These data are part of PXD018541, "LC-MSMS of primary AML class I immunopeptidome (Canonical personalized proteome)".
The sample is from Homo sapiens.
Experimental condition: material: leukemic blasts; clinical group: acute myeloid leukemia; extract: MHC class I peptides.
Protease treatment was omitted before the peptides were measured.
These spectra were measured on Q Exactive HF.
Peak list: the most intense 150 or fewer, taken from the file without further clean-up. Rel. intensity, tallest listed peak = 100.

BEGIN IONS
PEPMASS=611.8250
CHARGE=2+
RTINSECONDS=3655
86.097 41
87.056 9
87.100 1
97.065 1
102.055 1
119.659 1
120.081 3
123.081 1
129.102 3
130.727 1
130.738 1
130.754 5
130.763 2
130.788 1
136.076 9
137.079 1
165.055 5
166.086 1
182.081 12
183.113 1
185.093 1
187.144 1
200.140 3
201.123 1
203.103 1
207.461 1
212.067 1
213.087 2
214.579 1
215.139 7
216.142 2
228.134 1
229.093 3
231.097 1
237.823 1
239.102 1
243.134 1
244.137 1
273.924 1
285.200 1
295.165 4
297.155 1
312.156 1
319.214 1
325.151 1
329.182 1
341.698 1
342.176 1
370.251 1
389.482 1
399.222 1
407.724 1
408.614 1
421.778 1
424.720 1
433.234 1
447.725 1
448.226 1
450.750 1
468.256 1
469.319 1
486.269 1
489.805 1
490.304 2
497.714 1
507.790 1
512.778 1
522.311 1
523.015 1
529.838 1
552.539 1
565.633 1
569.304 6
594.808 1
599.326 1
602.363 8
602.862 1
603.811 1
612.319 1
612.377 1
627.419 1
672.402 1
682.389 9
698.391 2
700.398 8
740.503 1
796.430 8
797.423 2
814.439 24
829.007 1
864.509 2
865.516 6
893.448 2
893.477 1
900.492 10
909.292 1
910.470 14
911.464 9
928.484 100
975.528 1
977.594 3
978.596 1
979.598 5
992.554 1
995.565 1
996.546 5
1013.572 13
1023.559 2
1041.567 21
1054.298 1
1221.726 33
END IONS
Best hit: ETVRTLNNLY
Confidence: very high, 99%
PTMs: none | Monoisotopic mass: 1221.6354 Da | Precursor error: +0.1 ppm | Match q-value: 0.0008 | Neutral mass: 1221.635 Da | Stretches of unproven order: E1-T2, T5-L6
Peak assignments: 182.081 y1, 295.165 y2, 893.477 y7, 992.554 y8, 231.097 b2, 486.269 b4, 700.398 b6, 814.439 b7, 407.724 b7^2, 928.484 b8, 1041.567 b9, 975.528 y8-17, 213.087 b2-18, 312.156 b3-18, 468.256 b4-18, 569.304 b5-18, 682.389 b6-18, 341.698 b6-18^2, 796.430 b7-18, 797.423 b7-17, 910.470 b8-18, 1023.559 b9-18, 512.778 b9-17^2, 102.055 a1, 203.103 a2, 672.402 a6, 900.492 a8, 1013.572 a9, 183.113 int TV-18, 187.144 int TL-28, 200.140 int LN-28, 201.123 int TV, 215.139 int TL, 228.134 int LN, 229.093 int NN, 329.182 int TLN, 342.176 int LNN, 86.097 imm(L/I), 87.056 imm(N), 136.076 imm(Y), 87.100 imm(L/I) iso1, 137.079 imm(Y) iso1, 216.142 int TL iso1